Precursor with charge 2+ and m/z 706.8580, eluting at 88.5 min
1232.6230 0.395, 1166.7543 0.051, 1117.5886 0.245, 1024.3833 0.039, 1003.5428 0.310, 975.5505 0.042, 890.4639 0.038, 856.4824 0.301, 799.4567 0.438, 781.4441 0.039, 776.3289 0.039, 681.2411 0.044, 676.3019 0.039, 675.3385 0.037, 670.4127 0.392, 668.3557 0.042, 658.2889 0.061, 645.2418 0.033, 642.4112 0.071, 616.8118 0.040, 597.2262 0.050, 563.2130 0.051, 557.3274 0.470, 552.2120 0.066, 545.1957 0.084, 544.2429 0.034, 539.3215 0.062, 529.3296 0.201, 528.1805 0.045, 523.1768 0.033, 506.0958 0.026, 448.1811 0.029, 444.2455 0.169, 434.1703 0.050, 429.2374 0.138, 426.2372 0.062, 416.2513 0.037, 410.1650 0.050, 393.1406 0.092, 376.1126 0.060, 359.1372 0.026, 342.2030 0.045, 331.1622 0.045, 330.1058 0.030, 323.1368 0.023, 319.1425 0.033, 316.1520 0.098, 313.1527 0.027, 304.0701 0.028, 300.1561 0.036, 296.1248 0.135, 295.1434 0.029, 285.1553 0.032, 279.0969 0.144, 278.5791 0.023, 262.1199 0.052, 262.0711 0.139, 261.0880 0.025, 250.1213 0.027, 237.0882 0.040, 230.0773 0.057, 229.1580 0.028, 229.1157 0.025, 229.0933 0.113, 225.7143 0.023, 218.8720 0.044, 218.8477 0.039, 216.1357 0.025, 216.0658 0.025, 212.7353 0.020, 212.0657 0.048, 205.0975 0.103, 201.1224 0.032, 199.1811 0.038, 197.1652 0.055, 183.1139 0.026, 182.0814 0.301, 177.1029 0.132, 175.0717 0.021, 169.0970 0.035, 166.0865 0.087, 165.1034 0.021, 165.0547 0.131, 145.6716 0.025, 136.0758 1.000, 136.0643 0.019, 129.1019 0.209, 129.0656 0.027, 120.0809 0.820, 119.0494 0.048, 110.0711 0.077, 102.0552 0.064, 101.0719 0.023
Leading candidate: KSDLLLEGFNNY 99%
Mods: none
Mass error: +2.2 ppm
Intensity explained: 66%
Protein: Myosin-10 (MYH10, P35580)
Position in protein: 296-307
Species: Homo sapiens
Precursor neutral mass: 1411.701 Da
Residues the ladder does not order: K1-S2
Marked peaks: y1 (182.0814); y2 (296.1248); y3 (410.1650); b2 (216.1357); b3 (331.1622); b4 (444.2455); b5 (557.3274); b6 (670.4127); b7 (799.4567); b8 (856.4824); b9 (1003.5428); b10 (1117.5886); y2-NH3 (279.0969); y3-NH3 (393.1406); y5-NH3 (597.2262); b3-H2O (313.1527); b4-H2O (426.2372); b5-H2O (539.3215); b7-H2O (781.4441); a4 (416.2513); a9 (975.5505); int(GF-CO) (177.1029); int(GF) (205.0975); int(NN) (229.0933); int(FN) (262.1199); int(LEG) (300.1561); int(SDL) (316.1520); int(GFN) (319.1425); int(DLL) (342.2030); int(SDLL) (429.2374); int(EGFN) (448.1811); E immonium (102.0552); F immonium (120.0809); Y immonium (136.0758)

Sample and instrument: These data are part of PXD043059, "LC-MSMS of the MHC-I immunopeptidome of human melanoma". The sample originates from Homo sapiens. Conditions of this sample: extract: MHC class I immunoprecipitated peptides. Prep note: protease digestion skipped. Measured on orbitrap.